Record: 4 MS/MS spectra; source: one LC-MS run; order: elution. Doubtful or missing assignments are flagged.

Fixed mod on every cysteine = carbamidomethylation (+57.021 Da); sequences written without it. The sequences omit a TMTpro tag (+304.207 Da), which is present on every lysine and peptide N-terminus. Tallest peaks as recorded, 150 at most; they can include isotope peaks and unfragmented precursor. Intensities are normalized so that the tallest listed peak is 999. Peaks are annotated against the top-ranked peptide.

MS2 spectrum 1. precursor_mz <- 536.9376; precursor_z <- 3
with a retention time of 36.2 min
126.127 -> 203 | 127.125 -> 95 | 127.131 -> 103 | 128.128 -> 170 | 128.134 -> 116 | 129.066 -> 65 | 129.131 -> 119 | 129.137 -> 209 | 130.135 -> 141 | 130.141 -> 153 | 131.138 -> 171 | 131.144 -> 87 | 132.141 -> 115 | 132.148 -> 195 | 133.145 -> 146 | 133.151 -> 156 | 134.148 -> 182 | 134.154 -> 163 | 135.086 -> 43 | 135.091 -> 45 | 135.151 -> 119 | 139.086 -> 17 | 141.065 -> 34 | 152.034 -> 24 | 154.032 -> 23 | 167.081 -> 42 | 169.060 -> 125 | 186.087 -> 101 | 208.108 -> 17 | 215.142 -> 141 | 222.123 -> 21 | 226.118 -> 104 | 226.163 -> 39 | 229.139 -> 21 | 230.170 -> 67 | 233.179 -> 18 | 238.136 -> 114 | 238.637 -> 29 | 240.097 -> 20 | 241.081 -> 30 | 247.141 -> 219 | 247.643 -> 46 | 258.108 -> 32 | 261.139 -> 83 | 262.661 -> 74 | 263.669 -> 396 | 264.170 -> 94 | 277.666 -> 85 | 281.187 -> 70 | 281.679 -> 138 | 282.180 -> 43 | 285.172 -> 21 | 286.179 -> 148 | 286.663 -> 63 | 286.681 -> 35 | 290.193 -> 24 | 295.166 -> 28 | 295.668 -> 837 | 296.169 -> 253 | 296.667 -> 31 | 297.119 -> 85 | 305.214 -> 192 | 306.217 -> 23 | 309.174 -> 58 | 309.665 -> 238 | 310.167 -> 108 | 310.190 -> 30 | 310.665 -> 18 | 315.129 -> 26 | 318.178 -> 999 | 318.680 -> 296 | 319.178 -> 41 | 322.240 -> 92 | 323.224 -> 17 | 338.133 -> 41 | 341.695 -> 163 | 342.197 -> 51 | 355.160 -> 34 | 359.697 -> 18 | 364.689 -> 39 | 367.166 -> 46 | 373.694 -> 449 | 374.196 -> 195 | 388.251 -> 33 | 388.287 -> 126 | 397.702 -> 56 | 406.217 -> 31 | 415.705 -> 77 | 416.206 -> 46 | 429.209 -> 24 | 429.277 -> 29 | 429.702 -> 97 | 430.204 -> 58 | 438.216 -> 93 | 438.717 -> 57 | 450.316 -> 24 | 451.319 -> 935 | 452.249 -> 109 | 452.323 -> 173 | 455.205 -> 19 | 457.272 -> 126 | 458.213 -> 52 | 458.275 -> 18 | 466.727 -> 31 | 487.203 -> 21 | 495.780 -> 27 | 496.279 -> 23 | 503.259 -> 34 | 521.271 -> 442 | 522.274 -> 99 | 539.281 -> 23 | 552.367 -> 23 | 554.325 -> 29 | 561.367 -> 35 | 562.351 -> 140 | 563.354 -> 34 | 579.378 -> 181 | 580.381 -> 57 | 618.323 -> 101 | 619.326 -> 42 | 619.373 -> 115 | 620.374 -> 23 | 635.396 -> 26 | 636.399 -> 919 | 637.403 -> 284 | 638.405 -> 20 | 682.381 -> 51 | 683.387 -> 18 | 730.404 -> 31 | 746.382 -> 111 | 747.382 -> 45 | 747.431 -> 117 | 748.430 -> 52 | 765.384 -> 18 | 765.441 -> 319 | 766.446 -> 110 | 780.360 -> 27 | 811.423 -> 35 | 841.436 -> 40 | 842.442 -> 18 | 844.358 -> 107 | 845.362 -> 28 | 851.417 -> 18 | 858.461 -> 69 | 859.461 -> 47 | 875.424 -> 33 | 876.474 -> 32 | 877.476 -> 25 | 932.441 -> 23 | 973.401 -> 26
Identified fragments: 126.127 tag reporter, 127.125 tag reporter, 127.131 tag reporter, 128.128 tag reporter, 128.134 tag reporter, 129.131 tag reporter, 129.137 tag reporter, 130.135 tag reporter, 130.141 tag reporter, 131.138 tag reporter, 131.144 tag reporter, 132.141 tag reporter, 132.148 tag reporter, 133.145 tag reporter, 133.151 tag reporter, 134.148 tag reporter, 134.154 tag reporter, 135.151 tag reporter, 226.163 y1++, 281.679 y2-NH3++, 282.180 y2-NH3++ iso1, 290.193 y2++, 297.119 internal QEG-H2O, 305.214 intact tag, 306.217 intact tag iso1, 310.190 y3-NH3++, 315.129 internal QEG, 355.160 internal PQE, 451.319 y1+, 452.249 b1+, 452.323 y1+ iso1, 495.780 y6++, 496.279 y6++ iso1, 521.271 b2-H3PO4+, 522.274 b2-H3PO4+ iso1, 561.367 y2-H2O+, 562.351 y2-NH3+, 563.354 y2-NH3+ iso1, 579.378 y2+, 580.381 y2+ iso1, 618.323 b3-H3PO4+, 619.326 b3-H3PO4+ iso1, 619.373 y3-NH3+, 620.374 y3-NH3+ iso1, 636.399 y3+, 637.403 y3+ iso1, 638.405 y3+ iso2, 746.382 b4-H3PO4+, 747.382 b4-H3PO4+ iso1, 747.431 y4-H2O+, 748.430 y4-H2O+ iso1, 765.441 y4+, 766.446 y4+ iso1, 780.360 b4-CH4SO+, 844.358 b4+, 845.362 b4+ iso1, 875.424 b5-H3PO4+, 876.474 y5-NH3+, 877.476 y5-NH3+ iso1, 932.441 b6-H3PO4+, 973.401 b5+
Peptide call: M[+15.9949]S[+79.9663]PQEGQK
Certainty: very strong
Not ruled out: none found

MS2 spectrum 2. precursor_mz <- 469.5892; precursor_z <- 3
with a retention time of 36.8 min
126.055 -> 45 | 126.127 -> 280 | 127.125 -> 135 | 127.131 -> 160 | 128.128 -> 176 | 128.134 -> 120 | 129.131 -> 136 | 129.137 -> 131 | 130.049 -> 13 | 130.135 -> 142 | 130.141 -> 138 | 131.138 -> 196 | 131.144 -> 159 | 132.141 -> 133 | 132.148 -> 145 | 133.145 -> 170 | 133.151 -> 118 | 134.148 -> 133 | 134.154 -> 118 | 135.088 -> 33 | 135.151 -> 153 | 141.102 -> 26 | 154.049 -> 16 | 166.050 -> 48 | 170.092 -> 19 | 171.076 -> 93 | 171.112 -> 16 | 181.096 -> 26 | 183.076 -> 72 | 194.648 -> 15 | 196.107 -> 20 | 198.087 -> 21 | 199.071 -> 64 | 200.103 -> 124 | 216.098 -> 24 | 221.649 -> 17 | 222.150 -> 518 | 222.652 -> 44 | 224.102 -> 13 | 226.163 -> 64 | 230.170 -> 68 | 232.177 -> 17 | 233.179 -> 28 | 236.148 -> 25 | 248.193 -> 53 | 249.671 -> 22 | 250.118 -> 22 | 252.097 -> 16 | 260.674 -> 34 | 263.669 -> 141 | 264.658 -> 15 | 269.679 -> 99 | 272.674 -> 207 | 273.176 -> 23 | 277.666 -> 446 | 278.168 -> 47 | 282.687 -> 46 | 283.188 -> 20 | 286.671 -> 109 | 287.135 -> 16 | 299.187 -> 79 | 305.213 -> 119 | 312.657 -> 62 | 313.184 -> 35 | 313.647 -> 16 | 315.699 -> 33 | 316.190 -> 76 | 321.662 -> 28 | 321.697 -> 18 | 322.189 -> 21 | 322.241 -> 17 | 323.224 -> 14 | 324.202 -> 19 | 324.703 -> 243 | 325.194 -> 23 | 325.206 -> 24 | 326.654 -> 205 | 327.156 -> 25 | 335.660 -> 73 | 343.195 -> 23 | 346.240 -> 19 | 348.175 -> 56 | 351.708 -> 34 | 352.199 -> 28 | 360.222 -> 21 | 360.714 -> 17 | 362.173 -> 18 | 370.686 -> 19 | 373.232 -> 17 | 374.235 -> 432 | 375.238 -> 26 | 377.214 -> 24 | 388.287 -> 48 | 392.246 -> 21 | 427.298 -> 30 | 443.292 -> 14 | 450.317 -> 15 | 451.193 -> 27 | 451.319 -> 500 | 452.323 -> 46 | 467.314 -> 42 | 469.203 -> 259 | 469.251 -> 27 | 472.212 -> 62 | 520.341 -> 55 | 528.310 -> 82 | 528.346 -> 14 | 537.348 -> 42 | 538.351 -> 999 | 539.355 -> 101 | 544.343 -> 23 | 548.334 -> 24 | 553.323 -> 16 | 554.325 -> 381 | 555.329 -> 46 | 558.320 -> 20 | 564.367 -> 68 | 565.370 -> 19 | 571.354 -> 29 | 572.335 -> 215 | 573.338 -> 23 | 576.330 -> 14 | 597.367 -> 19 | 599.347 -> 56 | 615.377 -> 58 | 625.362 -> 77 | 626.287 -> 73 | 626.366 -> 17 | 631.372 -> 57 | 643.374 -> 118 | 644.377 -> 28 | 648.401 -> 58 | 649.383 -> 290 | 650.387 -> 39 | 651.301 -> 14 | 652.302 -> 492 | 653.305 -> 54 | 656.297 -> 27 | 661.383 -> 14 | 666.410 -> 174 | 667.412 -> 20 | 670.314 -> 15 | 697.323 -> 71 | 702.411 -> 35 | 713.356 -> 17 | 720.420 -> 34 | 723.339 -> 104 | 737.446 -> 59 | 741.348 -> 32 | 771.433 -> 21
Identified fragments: 126.127 tag reporter, 127.125 tag reporter, 127.131 tag reporter, 128.128 tag reporter, 128.134 tag reporter, 129.131 tag reporter, 129.137 tag reporter, 130.135 tag reporter, 130.141 tag reporter, 131.138 tag reporter, 131.144 tag reporter, 132.141 tag reporter, 132.148 tag reporter, 133.145 tag reporter, 133.151 tag reporter, 134.148 tag reporter, 134.154 tag reporter, 135.151 tag reporter, 198.087 internal QS-H2O, 200.103 internal AQ, 216.098 internal QS, 226.163 y1++, 260.674 y2-H2O++, 269.679 y2++, 287.135 internal AQS, 305.213 intact tag, 324.703 y3-H2O++, 325.194 y3-NH3++, 325.206 y3-H2O++ iso1, 360.222 y4-H2O++, 360.714 y4-NH3++, 451.319 y1+, 452.323 y1+ iso1, 472.212 b1+, 520.341 y2-H2O+, 538.351 y2+, 539.355 y2+ iso1, 572.335 b3-H3PO4+, 573.338 b3-H3PO4+ iso1, 643.374 b4-H3PO4+, 644.377 b4-H3PO4+ iso1, 648.401 y3-H2O+, 649.383 y3-NH3+, 650.387 y3-NH3+ iso1, 652.302 b3-H2O+, 653.305 b3-H2O+ iso1, 666.410 y3+, 667.412 y3+ iso1, 670.314 b3+, 713.356 a4+, 720.420 y4-NH3+, 723.339 b4-H2O+, 737.446 y4+, 741.348 b4+, 771.433 b5-H3PO4+
Peptide call: S[+79.9663]PTAQSK
Certainty: very strong
Not ruled out: none found

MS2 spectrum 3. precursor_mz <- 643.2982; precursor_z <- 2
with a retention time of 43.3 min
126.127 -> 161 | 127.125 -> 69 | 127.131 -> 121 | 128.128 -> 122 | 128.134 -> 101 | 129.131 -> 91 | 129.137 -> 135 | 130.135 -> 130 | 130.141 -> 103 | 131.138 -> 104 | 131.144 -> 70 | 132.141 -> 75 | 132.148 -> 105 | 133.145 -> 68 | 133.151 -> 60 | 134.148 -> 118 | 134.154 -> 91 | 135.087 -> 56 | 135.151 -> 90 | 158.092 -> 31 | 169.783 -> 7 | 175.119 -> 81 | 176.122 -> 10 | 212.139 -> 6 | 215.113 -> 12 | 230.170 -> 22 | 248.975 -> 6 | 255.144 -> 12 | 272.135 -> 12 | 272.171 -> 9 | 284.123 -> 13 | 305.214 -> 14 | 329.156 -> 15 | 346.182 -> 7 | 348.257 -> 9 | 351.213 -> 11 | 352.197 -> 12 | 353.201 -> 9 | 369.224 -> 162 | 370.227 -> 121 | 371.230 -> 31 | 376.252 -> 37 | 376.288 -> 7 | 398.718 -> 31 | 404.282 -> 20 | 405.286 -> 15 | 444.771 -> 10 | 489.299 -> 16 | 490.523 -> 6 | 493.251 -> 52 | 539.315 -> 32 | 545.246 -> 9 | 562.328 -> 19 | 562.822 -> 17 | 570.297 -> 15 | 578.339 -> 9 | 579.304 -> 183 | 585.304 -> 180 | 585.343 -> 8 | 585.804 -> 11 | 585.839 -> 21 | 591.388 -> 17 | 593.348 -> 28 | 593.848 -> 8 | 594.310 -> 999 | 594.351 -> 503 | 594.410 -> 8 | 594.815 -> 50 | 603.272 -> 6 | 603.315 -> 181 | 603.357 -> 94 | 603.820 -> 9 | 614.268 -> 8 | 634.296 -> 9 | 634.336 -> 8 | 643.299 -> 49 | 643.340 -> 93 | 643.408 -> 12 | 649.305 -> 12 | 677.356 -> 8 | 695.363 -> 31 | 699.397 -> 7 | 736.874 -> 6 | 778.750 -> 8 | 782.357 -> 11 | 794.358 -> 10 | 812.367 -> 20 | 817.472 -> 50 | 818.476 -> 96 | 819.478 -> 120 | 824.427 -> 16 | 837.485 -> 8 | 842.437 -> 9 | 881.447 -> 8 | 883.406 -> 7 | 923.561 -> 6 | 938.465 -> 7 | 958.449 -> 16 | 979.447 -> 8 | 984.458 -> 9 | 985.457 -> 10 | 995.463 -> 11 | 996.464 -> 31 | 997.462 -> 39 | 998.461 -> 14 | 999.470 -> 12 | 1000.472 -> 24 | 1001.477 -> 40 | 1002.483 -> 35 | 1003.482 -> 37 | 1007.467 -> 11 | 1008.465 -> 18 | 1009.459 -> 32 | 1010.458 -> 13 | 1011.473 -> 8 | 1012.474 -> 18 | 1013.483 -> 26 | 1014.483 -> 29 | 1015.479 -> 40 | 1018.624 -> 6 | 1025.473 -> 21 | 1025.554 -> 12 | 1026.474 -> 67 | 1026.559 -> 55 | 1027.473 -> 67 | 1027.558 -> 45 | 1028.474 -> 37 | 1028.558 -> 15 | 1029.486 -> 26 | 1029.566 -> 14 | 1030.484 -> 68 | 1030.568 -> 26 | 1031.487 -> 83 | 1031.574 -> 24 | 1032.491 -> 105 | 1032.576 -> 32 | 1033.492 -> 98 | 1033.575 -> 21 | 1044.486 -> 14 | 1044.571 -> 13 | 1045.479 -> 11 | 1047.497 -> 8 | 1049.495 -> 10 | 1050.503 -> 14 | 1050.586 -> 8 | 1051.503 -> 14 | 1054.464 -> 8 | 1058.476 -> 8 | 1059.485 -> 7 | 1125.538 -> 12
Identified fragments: 126.127 tag reporter, 127.125 tag reporter, 127.131 tag reporter, 128.128 tag reporter, 128.134 tag reporter, 129.131 tag reporter, 129.137 tag reporter, 130.135 tag reporter, 130.141 tag reporter, 131.138 tag reporter, 131.144 tag reporter, 132.141 tag reporter, 132.148 tag reporter, 133.145 tag reporter, 133.151 tag reporter, 134.148 tag reporter, 134.154 tag reporter, 135.151 tag reporter, 158.092 y1-NH3+, 175.119 y1+, 176.122 y1+ iso1, 215.113 y2-NH3+, 272.135 y3-NH3+, 305.214 intact tag, 329.156 y4-NH3+, 346.182 y4+, 348.257 a1+, 376.252 b1+, 493.251 y5+, 539.315 b2+, 594.310 prec-H3PO4++, 594.815 prec-H3PO4++ iso1, 634.296 prec-H2O++, 643.299 prec++, 649.305 y7-H3PO4+, 695.363 b4-H3PO4+, 812.367 y8-H3PO4+, 842.437 b5-H3PO4+, 1013.483 b8-H3PO4+, 1014.483 b8-H3PO4+ iso1, 1054.464 b7+
Peptide call: AYSS[+79.9663]FGGGR
Certainty: weak
Not ruled out: AYS[+79.9663]SFGGGR - weak
The doubt is over which residue is modified.

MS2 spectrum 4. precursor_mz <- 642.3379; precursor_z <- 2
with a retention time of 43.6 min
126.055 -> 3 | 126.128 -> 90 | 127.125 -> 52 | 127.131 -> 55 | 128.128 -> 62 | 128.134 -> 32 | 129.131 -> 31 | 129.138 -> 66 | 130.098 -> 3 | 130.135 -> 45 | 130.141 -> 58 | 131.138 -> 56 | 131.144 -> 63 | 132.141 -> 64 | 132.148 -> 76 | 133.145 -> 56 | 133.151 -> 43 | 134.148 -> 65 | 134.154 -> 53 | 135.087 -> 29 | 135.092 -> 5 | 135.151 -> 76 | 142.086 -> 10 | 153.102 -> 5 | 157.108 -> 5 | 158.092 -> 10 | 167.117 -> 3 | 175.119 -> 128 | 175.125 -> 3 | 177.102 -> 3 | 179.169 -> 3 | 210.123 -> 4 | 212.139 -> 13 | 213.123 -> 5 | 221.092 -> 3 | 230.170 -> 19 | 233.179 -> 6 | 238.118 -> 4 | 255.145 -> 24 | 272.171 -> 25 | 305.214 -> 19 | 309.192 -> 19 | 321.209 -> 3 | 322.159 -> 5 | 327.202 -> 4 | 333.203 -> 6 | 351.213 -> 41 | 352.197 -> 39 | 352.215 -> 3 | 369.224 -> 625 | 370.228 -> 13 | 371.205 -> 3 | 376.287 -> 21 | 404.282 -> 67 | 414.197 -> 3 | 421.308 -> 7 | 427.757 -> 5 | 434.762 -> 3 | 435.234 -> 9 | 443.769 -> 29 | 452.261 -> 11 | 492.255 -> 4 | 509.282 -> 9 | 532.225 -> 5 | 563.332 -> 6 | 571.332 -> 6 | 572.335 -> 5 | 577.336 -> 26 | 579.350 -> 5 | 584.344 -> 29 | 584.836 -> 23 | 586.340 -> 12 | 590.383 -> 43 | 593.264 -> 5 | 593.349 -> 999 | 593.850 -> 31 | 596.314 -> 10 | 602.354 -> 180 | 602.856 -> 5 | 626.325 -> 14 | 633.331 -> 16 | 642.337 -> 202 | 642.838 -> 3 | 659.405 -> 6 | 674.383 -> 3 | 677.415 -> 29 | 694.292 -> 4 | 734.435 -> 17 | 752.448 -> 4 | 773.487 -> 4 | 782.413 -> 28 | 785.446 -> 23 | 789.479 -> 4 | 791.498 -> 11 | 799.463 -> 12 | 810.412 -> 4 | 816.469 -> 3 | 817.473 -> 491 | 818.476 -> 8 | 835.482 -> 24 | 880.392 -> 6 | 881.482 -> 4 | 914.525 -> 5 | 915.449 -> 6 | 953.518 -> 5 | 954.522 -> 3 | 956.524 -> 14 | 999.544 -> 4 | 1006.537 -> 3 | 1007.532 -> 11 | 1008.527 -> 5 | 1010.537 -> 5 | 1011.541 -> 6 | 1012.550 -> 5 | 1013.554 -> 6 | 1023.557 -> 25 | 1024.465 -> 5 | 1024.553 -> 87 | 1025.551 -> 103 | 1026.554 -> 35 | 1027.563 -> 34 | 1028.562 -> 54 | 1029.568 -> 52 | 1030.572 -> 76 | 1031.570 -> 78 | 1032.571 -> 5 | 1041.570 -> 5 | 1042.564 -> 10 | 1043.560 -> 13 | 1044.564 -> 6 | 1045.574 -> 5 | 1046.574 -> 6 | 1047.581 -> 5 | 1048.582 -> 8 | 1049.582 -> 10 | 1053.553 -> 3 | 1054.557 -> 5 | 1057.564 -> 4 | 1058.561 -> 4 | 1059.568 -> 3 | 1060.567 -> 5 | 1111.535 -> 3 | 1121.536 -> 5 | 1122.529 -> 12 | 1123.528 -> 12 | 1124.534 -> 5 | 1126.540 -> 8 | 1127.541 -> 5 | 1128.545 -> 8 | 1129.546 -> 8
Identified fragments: 126.128 tag reporter, 127.125 tag reporter, 127.131 tag reporter, 128.128 tag reporter, 128.134 tag reporter, 129.131 tag reporter, 129.138 tag reporter, 130.135 tag reporter, 130.141 tag reporter, 131.138 tag reporter, 131.144 tag reporter, 132.141 tag reporter, 132.148 tag reporter, 133.145 tag reporter, 133.151 tag reporter, 134.148 tag reporter, 134.154 tag reporter, 135.151 tag reporter, 157.108 y1-H2O+, 158.092 y1-NH3+, 175.119 y1+, 255.145 y2-NH3+, 272.171 y2+, 305.214 intact tag, 351.213 y3-H2O+, 352.197 y3-NH3+, 352.215 y3-H2O+ iso1, 369.224 y3+, 370.228 y3+ iso1, 452.261 y4-H3PO4+, 509.282 y5-H3PO4+, 532.225 y4-H2O+, 593.349 prec-H3PO4++, 593.850 prec-H3PO4++ iso1, 633.331 prec-H2O++, 642.337 prec++, 642.838 prec++ iso1, 659.405 b4-H2O+, 677.415 b4+, 734.435 b5+, 817.473 b6-H3PO4+, 818.476 b6-H3PO4+ iso1, 914.525 b7-H3PO4+, 915.449 b6+
Peptide call: ASLTGT[+79.9663]PPR
Certainty: very strong
Not ruled out: none found

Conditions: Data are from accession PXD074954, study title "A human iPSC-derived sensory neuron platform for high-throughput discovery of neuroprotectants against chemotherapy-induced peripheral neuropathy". The sample under study is from Homo sapiens. The study builds a human iPSC-derived sensory neuron model of paclitaxel-induced axon degeneration and screens kinase inhibitors for neuroprotection, identifying STE20 kinases (MAP4K4, MINK1, TNIK) as targets. This dataset holds the 24 high-pH reversed-phase fractions of one TMTpro 18plex phosphoproteome multiplex, in which the compared conditions are mixed within each run. The sample: run type: fraction series; extract: Fe-NTA phosphopeptide enrichment; fraction: 6. Proteolysis was carried out with trypsin. The instrument in this experiment was Orbitrap Ascend; ions were fragmented by HCD.